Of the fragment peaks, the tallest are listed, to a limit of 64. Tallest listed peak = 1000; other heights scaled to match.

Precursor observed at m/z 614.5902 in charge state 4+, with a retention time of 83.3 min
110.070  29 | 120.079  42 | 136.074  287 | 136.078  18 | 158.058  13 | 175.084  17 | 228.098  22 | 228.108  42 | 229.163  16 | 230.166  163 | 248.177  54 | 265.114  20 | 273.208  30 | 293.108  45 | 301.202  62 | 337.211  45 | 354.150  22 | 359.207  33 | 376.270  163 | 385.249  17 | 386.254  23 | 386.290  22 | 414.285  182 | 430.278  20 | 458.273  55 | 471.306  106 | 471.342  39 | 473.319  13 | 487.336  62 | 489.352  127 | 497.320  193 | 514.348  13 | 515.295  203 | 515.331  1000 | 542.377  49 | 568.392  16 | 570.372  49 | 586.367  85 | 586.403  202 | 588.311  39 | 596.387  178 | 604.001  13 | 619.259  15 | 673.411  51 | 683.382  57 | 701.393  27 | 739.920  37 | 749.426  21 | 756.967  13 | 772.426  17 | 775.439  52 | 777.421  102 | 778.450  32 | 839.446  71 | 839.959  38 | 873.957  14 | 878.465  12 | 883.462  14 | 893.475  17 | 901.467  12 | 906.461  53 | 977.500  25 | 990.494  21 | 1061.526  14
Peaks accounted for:
376.270,y1+ +K[TMT6plex]
489.352,y2+ +L
778.450,y4+ +SW[Oxidation]
893.475,y5+ +D
683.382,y7++ +K[TMT6plex]D
739.920,y8++ +L
775.439,y9++ +A
839.959,y10++ +E
359.207,b1+ +[TMT6plex]-E
458.273,b2+ +V
515.295,b3+ +G
777.421,b5+ +VY
906.461,b6+ +E
977.500,b7+ +A
839.446,b11++
471.342,y2-H2O+
673.411,y3-H2O+
990.494,y6-H2O+
873.957,b12-H2O++
430.278,a2+
749.426,a5+
878.465,a6+
542.377,internal ALK[TMT6plex]
586.367,internal LK[TMT6plex]D
588.311,internal K[TMT6plex]DD
701.393,internal LK[TMT6plex]DD
136.074,imm. Y
230.166,whole tag
Interpretation: [TMT6plex]-EVGVYEALK[TMT6plex]DDSW[Oxidation]LK[TMT6plex] [moderate]
Observed mass: 2454.332 Da

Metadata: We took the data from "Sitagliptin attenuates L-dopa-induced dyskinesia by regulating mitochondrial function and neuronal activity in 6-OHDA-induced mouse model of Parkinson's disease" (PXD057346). The sample comes from Mus musculus. Sample conditions: run type: fraction series; material: striatum; mixed conditions: vehicle + L-dopa and sitagliptin + L-dopa; fraction: fraction 03. The digest was prepared with trypsin. MS instrument: Orbitrap Exploris 240 | fragmentation: HCD.